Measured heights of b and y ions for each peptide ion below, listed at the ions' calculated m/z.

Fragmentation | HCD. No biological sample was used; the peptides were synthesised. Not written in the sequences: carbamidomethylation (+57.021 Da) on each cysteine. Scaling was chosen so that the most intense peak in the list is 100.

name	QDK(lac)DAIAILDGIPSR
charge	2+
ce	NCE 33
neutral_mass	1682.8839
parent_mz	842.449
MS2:
175.119 16 [y1], 244.093 3 [b2], 262.151 2 [y2], 359.204 100 [y3], 472.288 28 [y4], 578.298 5 [b10²⁺], 814.394 18 [b7], 927.478 14 [b8]
1040.562 8 [b9], 1054.625 9 [y10], 1212.611 4 [b11]

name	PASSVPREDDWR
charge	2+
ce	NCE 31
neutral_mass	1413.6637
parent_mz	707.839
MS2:
169.097 86 [b2], 175.119 23 [y1], 256.129 41 [b3], 343.161 26 [b4], 348.195 6 [b7²⁺], 361.198 3 [y2], 438.702 2 [y6²⁺], 442.230 4 [b5]
476.225 2 [y3], 527.744 1 [b10²⁺], 536.762 22 [y8²⁺], 539.282 13 [b6], 580.278 6 [y9²⁺], 623.794 1 [y10²⁺], 695.383 2 [b7], 720.295 1 [y5]
876.396 45 [y6], 1072.517 100 [y8], 1159.549 19 [y9], 1240.559 1 [b11], 1246.581 41 [y10], 1317.618 16 [y11]

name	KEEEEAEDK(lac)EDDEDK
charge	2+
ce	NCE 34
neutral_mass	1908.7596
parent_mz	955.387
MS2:
147.113 69 [y1], 258.145 38 [b2], 262.140 100 [y2], 391.182 53 [y3], 506.209 73 [y4], 621.236 98 [y5], 750.279 59 [y6], 950.395 87 [y7]
1065.422 91 [y8], 1265.502 62 [y10], 1404.565 45 [b11], 1652.629 59 [y13]

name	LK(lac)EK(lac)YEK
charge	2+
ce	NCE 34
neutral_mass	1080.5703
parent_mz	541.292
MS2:
147.113 17 [y1], 276.155 10 [y2], 314.207 27 [b2], 322.187 1 [b4²⁺], 439.219 27 [y3], 443.250 9 [b3], 468.240 1 [b6²⁺], 484.750 16 [y6²⁺]
639.335 28 [y4], 643.366 6 [b4], 768.377 100 [y5], 806.429 2 [b5], 935.472 1 [b6], 968.494 72 [y6]

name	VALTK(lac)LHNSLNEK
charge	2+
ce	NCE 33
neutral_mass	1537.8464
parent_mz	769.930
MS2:
147.113 38 [y1], 171.113 60 [b2], 276.155 15 [y2], 284.197 28 [b3], 385.245 15 [b4], 390.198 30 [y3], 421.212 7 [y7²⁺], 503.282 12 [y4]
577.812 13 [y9²⁺], 585.361 20 [b5], 590.314 21 [y5], 628.336 38 [y10²⁺], 684.878 37 [y11²⁺], 704.357 45 [y6], 720.396 26 [y12²⁺], 835.504 11 [b7]
841.416 100 [y7], 954.500 67 [y8], 1149.663 10 [b10], 1154.616 34 [y9], 1255.664 57 [y10], 1263.706 8 [b11], 1368.748 14 [y11], 1392.748 11 [b12]

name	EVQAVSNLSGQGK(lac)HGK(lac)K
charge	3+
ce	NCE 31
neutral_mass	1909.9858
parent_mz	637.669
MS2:
147.113 45 [y1], 229.118 34 [b2], 347.229 7 [y2], 357.177 22 [b3], 404.250 29 [y3], 428.214 23 [b4], 492.267 3 [y8²⁺], 527.282 9 [b5]
535.783 19 [y9²⁺], 541.309 20 [y4], 592.325 19 [y10²⁺], 649.347 6 [y11²⁺], 692.863 100 [y12²⁺], 741.425 2 [y5], 742.397 19 [y13²⁺], 777.915 29 [y14²⁺]
798.447 21 [y6], 841.945 14 [y15²⁺], 983.527 35 [y8], 1070.559 34 [y9], 1183.643 9 [y10], 1297.686 1 [y11], 1384.718 7 [y12], 1483.786 2 [y13]